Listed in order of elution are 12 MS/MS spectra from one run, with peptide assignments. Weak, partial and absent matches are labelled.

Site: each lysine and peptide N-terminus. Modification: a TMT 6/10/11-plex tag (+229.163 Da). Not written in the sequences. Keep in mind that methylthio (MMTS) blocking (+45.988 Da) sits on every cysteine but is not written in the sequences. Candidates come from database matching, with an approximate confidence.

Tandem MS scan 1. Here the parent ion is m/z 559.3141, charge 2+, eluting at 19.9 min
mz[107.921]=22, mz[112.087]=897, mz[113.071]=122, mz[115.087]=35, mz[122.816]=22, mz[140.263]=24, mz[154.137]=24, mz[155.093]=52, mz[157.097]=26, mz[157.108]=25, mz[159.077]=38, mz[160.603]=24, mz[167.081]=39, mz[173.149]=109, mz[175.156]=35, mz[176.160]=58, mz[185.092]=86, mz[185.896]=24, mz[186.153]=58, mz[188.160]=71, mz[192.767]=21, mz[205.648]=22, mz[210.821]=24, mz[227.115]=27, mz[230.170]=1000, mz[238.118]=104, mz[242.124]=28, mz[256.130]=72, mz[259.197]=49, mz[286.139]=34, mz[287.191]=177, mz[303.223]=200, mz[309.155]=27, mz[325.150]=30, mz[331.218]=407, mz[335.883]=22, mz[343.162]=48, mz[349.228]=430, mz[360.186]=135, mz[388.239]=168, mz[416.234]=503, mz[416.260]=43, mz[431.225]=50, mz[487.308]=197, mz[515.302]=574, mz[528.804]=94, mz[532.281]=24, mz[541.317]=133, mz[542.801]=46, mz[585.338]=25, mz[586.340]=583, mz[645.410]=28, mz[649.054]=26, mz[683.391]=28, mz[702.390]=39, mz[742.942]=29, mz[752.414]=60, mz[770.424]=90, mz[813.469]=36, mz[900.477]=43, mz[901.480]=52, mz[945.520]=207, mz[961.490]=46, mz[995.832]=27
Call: no peptide assigned

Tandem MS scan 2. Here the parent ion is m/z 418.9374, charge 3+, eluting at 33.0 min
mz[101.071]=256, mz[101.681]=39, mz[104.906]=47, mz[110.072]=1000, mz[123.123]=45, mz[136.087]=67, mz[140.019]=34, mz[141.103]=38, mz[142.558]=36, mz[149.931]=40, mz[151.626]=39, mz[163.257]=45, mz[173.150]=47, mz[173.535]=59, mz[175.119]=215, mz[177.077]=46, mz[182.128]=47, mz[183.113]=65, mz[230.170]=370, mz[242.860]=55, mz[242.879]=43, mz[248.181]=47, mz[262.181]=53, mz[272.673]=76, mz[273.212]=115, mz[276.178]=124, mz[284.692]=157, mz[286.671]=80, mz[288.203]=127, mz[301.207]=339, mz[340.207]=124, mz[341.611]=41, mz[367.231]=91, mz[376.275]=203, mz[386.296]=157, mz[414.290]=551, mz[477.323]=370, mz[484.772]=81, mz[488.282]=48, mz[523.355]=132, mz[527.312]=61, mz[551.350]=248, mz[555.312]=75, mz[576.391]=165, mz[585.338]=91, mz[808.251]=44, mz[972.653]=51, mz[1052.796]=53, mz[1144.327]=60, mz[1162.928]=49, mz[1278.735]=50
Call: unassigned

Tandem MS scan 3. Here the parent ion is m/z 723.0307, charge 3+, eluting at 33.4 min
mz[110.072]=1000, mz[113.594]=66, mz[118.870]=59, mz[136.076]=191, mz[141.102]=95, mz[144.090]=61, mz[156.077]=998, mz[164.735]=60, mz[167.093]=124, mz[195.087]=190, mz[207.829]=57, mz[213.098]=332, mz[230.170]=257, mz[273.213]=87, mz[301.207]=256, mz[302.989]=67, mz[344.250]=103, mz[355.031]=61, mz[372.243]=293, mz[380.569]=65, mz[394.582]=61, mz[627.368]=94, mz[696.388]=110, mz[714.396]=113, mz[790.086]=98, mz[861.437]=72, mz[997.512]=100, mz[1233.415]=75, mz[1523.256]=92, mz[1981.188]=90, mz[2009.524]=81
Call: unidentified

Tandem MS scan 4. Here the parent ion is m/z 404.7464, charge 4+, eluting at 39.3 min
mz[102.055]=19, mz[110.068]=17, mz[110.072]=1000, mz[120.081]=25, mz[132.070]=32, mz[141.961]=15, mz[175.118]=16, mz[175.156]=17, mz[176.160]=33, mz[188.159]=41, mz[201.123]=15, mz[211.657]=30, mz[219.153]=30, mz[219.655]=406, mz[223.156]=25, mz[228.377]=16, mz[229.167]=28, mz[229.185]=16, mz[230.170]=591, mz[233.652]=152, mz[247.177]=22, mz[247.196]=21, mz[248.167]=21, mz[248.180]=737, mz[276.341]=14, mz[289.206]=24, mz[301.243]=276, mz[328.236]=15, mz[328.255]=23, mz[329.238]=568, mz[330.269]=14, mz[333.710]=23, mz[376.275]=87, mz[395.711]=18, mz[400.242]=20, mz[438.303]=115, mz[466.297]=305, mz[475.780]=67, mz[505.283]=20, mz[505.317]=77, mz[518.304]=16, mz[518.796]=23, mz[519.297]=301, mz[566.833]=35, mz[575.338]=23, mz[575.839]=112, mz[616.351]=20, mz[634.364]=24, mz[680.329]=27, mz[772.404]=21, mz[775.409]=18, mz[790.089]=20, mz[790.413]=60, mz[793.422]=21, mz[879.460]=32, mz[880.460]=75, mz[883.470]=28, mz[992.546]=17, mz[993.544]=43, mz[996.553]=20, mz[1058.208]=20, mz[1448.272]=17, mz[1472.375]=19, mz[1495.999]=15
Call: not identified

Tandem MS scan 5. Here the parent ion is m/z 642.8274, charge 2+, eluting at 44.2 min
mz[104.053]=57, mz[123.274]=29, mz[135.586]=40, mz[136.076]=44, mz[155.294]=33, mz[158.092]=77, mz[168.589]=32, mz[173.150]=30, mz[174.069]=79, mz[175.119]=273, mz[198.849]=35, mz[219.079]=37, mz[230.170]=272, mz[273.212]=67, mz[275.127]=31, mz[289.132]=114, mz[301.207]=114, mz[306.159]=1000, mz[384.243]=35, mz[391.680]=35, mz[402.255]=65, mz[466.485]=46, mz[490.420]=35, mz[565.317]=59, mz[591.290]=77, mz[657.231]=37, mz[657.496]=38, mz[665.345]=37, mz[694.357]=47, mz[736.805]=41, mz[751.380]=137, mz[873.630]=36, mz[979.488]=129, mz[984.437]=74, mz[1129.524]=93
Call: ATYEGIDMR
Estimated confidence: fairly high
Runners-up: nothing close
Mods: only the fixed ones
Calculated mass: 1283.6383 Da
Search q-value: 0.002
Stretches of unproven order: I6-D7
Peak assignments:
306.159,y2
175.119,y1
230.170,whole tag
751.380,b5
979.488,b7
301.207,b1
289.132,y2-NH3
158.092,y1-NH3
591.290,y5
984.437,y8
273.212,a1
402.255,b2
565.317,b3
104.053,imm M
694.357,b4
136.076,imm Y
384.243,b2-H2O

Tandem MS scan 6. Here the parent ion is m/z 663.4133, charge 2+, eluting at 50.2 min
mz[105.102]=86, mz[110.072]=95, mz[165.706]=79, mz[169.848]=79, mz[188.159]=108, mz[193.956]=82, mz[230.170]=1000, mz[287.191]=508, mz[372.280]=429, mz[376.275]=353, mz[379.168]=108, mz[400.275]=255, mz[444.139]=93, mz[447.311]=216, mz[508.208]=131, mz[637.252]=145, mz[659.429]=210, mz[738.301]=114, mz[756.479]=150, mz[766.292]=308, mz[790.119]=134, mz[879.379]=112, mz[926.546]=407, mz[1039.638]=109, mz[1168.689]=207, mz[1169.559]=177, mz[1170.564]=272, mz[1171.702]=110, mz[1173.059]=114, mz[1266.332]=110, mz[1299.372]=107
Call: not identified

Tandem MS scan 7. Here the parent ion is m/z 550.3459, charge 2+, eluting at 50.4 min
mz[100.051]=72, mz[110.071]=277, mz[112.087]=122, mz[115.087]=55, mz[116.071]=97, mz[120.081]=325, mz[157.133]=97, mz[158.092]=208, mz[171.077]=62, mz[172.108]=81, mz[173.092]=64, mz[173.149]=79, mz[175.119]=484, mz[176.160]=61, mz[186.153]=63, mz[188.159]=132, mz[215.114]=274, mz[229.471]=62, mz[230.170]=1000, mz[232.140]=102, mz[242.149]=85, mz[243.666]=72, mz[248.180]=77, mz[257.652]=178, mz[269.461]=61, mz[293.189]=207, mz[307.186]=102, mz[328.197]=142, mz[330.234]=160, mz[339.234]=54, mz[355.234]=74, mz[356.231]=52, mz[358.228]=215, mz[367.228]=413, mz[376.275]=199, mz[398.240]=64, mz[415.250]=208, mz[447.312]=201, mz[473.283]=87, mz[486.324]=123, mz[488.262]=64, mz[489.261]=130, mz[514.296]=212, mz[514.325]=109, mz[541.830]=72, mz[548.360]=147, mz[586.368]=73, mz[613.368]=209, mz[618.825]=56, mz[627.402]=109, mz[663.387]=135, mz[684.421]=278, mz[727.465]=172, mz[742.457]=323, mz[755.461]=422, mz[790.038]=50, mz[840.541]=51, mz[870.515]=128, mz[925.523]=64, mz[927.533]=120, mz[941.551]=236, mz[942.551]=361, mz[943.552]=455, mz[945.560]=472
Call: QGVLGAIGR
Estimated confidence: fairly high
Runners-up: nothing close
Mods: only the fixed ones
Calculated mass: 1098.6712 Da
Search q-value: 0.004
Stretches of unproven order: none
Peak assignments:
230.170,whole tag
175.119,y1
755.461,b6
742.457,y8
684.421,b5
215.114,y2-NH3
358.228,b1
158.092,y1-NH3
415.250,b2
727.465,a6
330.234,a1
328.197,y3-NH3
486.324,a3
112.087,imm R-NH3
627.402,b4
232.140,y2
473.283,y5
242.149,LGA internal
355.234,LGAI internal
586.368,y6
541.830,p-NH3++

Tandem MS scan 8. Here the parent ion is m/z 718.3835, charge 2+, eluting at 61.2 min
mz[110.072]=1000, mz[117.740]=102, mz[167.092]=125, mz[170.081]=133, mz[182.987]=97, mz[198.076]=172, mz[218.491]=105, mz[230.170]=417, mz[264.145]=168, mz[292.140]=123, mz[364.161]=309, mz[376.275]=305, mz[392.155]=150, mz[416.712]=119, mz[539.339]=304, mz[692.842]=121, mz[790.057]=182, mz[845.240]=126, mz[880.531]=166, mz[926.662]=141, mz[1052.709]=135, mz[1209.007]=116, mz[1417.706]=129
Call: not identified

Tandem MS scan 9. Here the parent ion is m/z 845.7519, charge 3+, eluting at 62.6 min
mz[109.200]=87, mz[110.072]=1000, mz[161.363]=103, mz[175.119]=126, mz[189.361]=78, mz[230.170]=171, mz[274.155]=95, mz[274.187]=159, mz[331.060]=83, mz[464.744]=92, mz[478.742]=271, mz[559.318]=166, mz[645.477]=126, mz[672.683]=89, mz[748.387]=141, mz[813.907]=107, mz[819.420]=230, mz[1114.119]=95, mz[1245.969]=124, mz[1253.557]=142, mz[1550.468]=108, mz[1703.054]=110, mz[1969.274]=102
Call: SAWSSAHVQVTDTDFDGVEVR
Estimated confidence: fairly high
Runners-up: nothing close
Mods: only the fixed ones
Calculated mass: 2534.2240 Da
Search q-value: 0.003
Stretches of unproven order: S1-S5, V8-V10, T11-D16, G17-E19
Peak assignments:
110.072,imm H
478.742,b7++
819.420,b6
230.170,whole tag
559.318,y5
274.187,y2
1253.557,y11
748.387,b5
175.119,y1

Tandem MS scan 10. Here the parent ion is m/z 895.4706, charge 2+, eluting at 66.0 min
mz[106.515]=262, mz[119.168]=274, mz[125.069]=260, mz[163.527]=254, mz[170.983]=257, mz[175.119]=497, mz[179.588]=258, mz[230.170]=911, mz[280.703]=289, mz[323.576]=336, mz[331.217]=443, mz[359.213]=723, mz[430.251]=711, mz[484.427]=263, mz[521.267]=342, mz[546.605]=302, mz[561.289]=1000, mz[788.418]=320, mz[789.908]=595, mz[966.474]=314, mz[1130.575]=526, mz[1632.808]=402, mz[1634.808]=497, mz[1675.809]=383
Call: EAMVQAEAAAAEITR
Estimated confidence: fairly high
Runners-up: nothing close
Mods: only the fixed ones
Calculated mass: 1788.9243 Da
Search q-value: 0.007
Stretches of unproven order: V4-Q5, A6-A9, A10-T14
Peak assignments:
561.289,b3
230.170,whole tag
359.213,b1
430.251,b2
1130.575,b9
175.119,y1
331.217,a1
788.418,b5

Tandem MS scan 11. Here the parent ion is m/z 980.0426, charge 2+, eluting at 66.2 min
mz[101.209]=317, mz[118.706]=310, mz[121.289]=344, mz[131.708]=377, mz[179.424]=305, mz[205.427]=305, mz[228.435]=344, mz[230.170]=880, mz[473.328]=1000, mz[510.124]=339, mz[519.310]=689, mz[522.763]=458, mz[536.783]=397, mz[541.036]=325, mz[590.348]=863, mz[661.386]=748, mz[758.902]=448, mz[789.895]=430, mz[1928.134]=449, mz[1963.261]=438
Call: FAAAAPFPSGPENPK
Estimated confidence: fairly high
Runners-up: nothing close
Mods: only the fixed ones
Calculated mass: 1958.0667 Da
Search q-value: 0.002
Stretches of unproven order: F1-A3, P6-N13, P14-K15
Peak assignments:
473.328,y2
230.170,whole tag
590.348,b4
661.386,b5
519.310,b3

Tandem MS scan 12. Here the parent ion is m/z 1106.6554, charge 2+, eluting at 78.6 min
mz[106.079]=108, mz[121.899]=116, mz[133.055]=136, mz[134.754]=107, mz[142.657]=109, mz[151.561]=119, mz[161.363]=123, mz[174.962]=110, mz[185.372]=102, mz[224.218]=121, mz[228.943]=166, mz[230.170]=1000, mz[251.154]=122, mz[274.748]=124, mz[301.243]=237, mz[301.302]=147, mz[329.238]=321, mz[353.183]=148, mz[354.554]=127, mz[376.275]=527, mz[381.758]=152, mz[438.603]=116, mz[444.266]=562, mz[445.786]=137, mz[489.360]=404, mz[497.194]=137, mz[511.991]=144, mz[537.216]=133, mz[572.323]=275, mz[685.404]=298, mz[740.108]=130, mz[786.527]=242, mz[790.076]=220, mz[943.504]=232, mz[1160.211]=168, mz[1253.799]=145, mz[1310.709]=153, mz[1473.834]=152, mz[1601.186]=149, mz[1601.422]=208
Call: VDQIQEIVTGNPTVIK
Estimated confidence: fairly high
Runners-up: nothing close
Mods: only the fixed ones
Calculated mass: 2211.2880 Da
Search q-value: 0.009
Stretches of unproven order: Q5-N11, P12-V14
Peak assignments:
230.170,whole tag
444.266,b2
376.275,y1
489.360,y2
329.238,b1
685.404,b4
572.323,b3
786.527,y5
301.243,a1

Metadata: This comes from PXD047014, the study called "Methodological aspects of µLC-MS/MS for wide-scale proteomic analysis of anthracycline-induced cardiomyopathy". Sample: Oryctolagus cuniculus. Sample conditions: strain: New Zealand White; material: left ventricular myocardium; tmt channels: daunorubicin-treated and saline control, 3 animals each. Proteins were proteolysed with trypsin. How were the spectra acquired? On Q Exactive, using HCD.